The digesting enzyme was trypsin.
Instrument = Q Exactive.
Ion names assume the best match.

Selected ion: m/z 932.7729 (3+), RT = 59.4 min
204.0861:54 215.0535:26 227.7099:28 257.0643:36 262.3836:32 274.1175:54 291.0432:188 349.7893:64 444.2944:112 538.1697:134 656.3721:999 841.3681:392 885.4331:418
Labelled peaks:
y(6) 656.3721
y(8) 885.4331
y(4) 444.2944
b(2) 274.1175
Top candidate: SWNFNYGPAGQSIGFDGLNDPDIVGR (possible, 60%)
Observed mass: 2795.297 Da